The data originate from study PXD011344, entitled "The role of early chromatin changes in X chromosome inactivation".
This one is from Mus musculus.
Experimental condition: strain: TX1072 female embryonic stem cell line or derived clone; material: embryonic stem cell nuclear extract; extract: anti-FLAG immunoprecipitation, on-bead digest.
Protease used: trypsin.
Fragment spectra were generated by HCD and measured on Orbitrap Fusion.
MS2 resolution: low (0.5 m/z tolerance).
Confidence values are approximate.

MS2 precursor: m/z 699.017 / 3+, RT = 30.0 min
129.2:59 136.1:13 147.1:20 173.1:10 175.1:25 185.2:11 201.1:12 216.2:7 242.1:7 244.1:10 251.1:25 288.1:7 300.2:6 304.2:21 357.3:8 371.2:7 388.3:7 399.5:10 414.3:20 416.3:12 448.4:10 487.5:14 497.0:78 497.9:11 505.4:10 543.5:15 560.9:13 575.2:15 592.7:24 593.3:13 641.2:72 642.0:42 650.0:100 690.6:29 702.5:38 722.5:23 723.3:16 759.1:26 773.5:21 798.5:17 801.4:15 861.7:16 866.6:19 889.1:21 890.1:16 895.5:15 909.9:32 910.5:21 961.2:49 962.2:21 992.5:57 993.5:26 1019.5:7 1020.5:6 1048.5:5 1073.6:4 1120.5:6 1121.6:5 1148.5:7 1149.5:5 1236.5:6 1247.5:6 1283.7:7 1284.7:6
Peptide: SSPCSTGEILKPPPPSEGSPK [very likely]
Theoretical neutral mass: 2094.0303 Da | Explained intensity: 39% | Cleavages seen: 7 of 20 | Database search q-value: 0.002 | From protein: Calmodulin-regulated spectrin-associated protein 3 (Camsap3, Q80VC9) | Residues: 530-550 | Taxon: Mus musculus | Measured neutral mass: 2094.029 Da
Matched peaks:
m/z 244.1: y2
m/z 388.3: y4
m/z 798.5: y8
m/z 895.5: y9
m/z 448.4: y9 2+
m/z 992.5: y10
m/z 497.0: y10 2+
m/z 1120.5: y11
m/z 560.9: y11 2+
m/z 961.2: y19 2+
m/z 641.2: y19 3+
m/z 175.1: b2
m/z 129.2: y1-H2O
m/z 371.2: y4-NH3
m/z 357.3: b4-H2O
m/z 543.5: b11-H2O 2+
m/z 147.1: y1 or a2
m/z 993.5: y10 isotope